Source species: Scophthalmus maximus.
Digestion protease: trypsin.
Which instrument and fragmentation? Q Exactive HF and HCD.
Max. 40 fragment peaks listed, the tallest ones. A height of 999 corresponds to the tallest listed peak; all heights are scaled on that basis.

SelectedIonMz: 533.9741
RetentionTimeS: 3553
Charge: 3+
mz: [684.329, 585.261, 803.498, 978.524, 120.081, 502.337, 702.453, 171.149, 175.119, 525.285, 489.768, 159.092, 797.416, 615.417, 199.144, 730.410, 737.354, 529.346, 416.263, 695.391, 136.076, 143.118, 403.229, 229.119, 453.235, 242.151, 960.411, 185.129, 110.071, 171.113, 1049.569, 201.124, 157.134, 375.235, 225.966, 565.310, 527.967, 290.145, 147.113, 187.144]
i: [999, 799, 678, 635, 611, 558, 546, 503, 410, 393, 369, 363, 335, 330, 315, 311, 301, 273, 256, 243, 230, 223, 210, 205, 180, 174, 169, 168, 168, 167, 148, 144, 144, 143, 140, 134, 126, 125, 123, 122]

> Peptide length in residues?
It has 14 residues.

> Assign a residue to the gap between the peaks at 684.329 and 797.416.
Here the gap is 113.087, a match for leucine or isoleucine (L/I) with its residue mass of 113.084.

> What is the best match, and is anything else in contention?
RPTDDVLTSLTLLR
Probability: 99%

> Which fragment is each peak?
  175.12 y1
  502.34 y4
  615.42 y5
  702.45 y6
  803.50 y7
  585.26 b5
  684.33 b6
  797.42 b7
  527.97 p-H2O^3+